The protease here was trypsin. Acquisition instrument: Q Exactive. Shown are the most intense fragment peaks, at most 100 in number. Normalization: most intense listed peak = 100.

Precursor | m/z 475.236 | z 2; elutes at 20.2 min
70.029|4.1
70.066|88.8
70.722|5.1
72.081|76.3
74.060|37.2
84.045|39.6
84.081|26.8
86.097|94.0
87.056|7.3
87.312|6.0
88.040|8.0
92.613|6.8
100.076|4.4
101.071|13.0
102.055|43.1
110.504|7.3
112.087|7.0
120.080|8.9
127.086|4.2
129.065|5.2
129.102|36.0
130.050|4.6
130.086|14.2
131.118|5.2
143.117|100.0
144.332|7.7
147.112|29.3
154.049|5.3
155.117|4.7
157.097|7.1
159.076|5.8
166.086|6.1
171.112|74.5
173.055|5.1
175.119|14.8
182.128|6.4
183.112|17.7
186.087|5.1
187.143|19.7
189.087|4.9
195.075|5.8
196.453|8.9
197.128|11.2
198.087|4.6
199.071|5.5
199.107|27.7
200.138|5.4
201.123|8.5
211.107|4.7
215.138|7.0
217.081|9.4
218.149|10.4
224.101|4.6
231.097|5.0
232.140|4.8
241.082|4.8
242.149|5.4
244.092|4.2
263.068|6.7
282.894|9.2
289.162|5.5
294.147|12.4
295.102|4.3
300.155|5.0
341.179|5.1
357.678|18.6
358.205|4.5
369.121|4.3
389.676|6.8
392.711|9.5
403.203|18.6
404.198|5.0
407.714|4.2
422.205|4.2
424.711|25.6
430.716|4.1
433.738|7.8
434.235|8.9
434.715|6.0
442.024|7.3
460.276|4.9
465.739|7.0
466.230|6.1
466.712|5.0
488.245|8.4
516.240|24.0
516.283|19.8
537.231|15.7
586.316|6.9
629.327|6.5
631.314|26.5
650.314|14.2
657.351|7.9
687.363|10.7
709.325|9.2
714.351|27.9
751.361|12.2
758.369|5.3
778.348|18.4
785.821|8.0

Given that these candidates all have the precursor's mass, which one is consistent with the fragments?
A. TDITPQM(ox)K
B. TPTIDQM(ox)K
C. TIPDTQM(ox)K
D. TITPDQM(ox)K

B fits best. The b and y ion matches total 5 for A, 9 for B, 5 for C and 6 for D.

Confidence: 99%
Explained peaks:
* 70.07 = immonium P
* 74.06 = a1
* 84.05 = immonium Q-17
* 84.08 = immonium K-17
* 86.10 = immonium L/I
* 88.04 = immonium D
* 101.07 = immonium Q
* 129.10 = y1-18
* 130.09 = y1-17
* 147.11 = y1
* 171.11 = a2
* 199.11 = b2
* 294.15 = y2
* 300.16 = b3
* 358.21 = y3-64
* 392.71 = y7-64(2+)
* 404.20 = y3-18
* 422.21 = y3
* 424.71 = y7(2+)
* 466.23 = parent-18(2+)
* 537.23 = y4
* 586.32 = y5-64
* 650.31 = y5
* 687.36 = y6-64
* 751.36 = y6